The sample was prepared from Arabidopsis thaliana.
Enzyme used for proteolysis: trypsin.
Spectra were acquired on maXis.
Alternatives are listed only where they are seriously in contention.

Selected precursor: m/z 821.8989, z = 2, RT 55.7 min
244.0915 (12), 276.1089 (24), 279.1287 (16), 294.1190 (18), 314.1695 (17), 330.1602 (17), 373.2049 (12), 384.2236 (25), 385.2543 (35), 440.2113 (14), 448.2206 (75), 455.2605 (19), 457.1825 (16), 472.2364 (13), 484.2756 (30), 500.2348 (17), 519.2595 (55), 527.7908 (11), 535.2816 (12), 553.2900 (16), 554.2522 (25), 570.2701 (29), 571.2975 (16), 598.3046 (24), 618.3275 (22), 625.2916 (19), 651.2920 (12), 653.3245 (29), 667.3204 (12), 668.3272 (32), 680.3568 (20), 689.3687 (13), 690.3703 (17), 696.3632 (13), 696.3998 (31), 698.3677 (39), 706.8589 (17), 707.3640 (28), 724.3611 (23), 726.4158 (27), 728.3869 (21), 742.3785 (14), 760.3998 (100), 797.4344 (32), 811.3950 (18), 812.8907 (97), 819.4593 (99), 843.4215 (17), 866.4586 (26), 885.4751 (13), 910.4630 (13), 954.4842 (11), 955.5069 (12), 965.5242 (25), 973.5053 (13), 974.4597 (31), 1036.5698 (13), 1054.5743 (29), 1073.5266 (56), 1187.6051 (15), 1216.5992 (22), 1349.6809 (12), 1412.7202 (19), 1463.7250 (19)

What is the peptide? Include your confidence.
[Acetyl]-HNYLVMDVEDIPR (confidence 85%)

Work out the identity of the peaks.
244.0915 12 none
276.1089 24 b2-H2O
279.1287 16 none
294.1190 18 b2
314.1695 17 none
330.1602 17 none
373.2049 12 none
384.2236 25 none
385.2543 35 y3
440.2113 14 none
448.2206 75 none
455.2605 19 none
457.1825 16 b3
472.2364 13 none
484.2756 30 none
500.2348 17 none
519.2595 55 none
527.7908 11 none
535.2816 12 none
553.2900 16 none
554.2522 25 none
570.2701 29 b4
571.2975 16 none
598.3046 24 none
618.3275 22 none
625.2916 19 none
651.2920 12 none
653.3245 29 none
667.3204 12 none
668.3272 32 none
680.3568 20 none
689.3687 13 none
690.3703 17 none
696.3632 13 none
696.3998 31 none
698.3677 39 none
706.8589 17 none
707.3640 28 none
724.3611 23 none
726.4158 27 none
728.3869 21 y6
742.3785 14 none
760.3998 100 none
797.4344 32 none
811.3950 18 none
812.8907 97 parent-H2O 2+
819.4593 99 none
843.4215 17 y7
866.4586 26 none
885.4751 13 none
910.4630 13 none
954.4842 11 none
955.5069 12 none
965.5242 25 none
973.5053 13 none
974.4597 31 y8
1036.5698 13 none
1054.5743 29 none
1073.5266 56 y9
1187.6051 15 none
1216.5992 22 none
1349.6809 12 y11
1412.7202 19 none
1463.7250 19 y12

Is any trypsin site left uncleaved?
No site was missed.